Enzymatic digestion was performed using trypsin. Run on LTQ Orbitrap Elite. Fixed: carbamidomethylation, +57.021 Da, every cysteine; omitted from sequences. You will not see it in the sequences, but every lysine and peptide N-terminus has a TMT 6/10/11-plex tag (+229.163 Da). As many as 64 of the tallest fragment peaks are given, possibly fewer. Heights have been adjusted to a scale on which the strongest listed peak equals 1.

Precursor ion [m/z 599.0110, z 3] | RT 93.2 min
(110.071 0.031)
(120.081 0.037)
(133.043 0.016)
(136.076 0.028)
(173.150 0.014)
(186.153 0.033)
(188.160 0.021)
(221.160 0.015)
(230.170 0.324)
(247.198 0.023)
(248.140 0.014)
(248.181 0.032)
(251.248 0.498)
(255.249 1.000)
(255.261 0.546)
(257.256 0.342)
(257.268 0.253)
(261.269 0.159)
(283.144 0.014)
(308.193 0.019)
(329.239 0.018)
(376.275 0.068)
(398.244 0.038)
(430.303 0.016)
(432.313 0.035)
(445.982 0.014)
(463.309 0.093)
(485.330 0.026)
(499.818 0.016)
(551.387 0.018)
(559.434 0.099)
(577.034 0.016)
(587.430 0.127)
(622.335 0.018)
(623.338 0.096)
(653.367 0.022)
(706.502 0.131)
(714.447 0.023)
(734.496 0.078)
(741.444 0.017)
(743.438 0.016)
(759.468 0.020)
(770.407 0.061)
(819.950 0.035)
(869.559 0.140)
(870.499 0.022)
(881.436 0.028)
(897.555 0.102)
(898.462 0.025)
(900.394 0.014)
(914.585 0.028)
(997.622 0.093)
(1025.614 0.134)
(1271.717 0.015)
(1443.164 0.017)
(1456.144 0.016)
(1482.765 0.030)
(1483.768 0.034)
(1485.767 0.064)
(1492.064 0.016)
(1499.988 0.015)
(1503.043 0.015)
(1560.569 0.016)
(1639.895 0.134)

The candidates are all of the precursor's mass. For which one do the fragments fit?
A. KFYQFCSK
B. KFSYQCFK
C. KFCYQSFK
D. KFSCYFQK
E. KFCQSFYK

It's A: KFYQFCSK. Matched b and y ions by option: 9 for A, 3 for B, 3 for C, 3 for D and 3 for E.

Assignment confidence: confident
Fragment annotation: [(120.081, "immonium F"), (133.043, "immonium C(cam)"), (136.076, "immonium Y"), (230.170, "tag ion"), (376.275, "y1"), (463.309, "y2"), (559.434, "a1"), (587.430, "b1"), (623.338, "y3"), (706.502, "a2"), (734.496, "b2"), (770.407, "y4"), (869.559, "a3"), (881.436, "y5-NH3"), (897.555, "b3"), (898.462, "y5"), (997.622, "a4"), (1025.614, "b4")]